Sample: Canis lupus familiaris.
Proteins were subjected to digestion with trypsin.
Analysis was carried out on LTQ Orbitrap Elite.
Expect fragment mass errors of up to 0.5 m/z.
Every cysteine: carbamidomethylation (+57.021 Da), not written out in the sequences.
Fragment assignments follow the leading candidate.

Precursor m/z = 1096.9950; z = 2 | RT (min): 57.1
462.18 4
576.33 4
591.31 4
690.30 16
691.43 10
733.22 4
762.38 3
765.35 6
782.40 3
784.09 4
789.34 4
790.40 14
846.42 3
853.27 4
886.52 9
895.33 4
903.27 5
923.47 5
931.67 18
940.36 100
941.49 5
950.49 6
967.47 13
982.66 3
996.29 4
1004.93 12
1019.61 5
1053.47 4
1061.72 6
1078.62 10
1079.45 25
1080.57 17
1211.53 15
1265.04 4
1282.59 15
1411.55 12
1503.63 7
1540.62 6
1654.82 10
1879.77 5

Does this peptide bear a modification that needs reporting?
Nope.

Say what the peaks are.
y5 = 576.33; y6 = 690.30; b7-NH3 = 765.35; b7 = 782.40; y7 = 853.27; y16-H2O²⁺ = 931.67; y16²⁺ = 940.36; y8-NH3 = 950.49; y8 = 967.47; y17²⁺ = 1004.93; y18²⁺ = 1061.72; y9-H2O = 1078.62; b10-H2O or y9-NH3 = 1079.45; y10 = 1211.53; y11 = 1282.59; y12 = 1411.55; b13 = 1503.63; y13 = 1540.62; y14 = 1654.82; y16 = 1879.77

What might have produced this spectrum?
AIEPQNEEADENYNSVNTR, probability 99%

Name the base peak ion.
m/z 940.36 is y16²⁺: the last 16 residues (PQNEEADENYNSVNTR), charge 2+.

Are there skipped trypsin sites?
There are none.

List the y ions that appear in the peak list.
y5, y6, y7, y8, y10, y11, y12, y13, y14, y16, y17 and y18.

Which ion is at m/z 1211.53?
The identity of the m/z 1211.53 peak is y10: the last 10 residues (DENYNSVNTR), charge 1+.